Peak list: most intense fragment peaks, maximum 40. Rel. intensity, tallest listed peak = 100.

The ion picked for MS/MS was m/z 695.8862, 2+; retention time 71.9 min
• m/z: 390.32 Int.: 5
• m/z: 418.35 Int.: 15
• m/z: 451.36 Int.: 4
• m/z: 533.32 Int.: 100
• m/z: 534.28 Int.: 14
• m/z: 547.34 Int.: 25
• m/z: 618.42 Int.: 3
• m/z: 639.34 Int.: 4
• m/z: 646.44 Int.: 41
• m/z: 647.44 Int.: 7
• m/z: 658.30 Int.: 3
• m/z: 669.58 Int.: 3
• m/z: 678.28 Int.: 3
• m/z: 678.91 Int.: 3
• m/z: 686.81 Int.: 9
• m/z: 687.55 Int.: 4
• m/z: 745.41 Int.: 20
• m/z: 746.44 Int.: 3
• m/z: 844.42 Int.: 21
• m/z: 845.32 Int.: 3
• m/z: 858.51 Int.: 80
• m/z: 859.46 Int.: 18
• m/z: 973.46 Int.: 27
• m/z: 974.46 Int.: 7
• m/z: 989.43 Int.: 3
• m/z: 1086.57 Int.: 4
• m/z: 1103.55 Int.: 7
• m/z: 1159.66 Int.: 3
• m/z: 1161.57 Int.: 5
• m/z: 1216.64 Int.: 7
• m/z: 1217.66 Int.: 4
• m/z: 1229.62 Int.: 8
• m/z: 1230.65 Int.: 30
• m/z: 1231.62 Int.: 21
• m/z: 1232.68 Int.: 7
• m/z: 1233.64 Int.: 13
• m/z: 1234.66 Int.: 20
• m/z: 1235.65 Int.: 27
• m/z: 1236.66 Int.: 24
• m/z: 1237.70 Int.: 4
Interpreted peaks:
- y4, 533.32
- y6 +PD, 745.41
- y7 +V, 844.42
- y8 +E, 973.46
- b1 +(+304.21)-L, 418.35
- b2 +E, 547.34
- b3 +V, 646.44
- b5 +PD, 858.51
- b6 +M, 989.43
- b7 +N, 1103.55
- b8 +I, 1216.64
- b7-NH3, 1086.57
- a1, 390.32
- a3, 618.42
- prec-H2O++, 686.81
- y4 isotope, 534.28
- b3 isotope, 647.44
- y6 isotope, 746.44
- y7 isotope, 845.32
- b5 isotope, 859.46
- y8 isotope, 974.46
- b8 isotope, 1217.66
Proposed sequence: (+304.21)-LEVPDMNIR (firm, 99%)
Molecular formula: C54[13C]7H104N14[15N]2O18S
Monoisotopic mass: 1389.7611 Da
Error: -2.3 ppm
Intensity explained: 70%
Cleavages seen: 7 of 8
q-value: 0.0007
Source protein: Neuroblast differentiation-associated protein AHNAK (AHNAK, Q09666)
Observed mass: 1389.758 Da

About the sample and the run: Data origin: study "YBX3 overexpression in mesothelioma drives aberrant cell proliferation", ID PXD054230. The sample analysed here came from Homo sapiens. Experimental condition: material: cultured cells; mixed conditions: mesothelioma patient-derived cell lines 7T, 8T, 13T and healthy primary control cells. Digestion was done with trypsin. The fragmentation method was CID, and the measurements were made on Orbitrap Fusion Lumos. The fragment scans are low resolution (about ±0.5 m/z).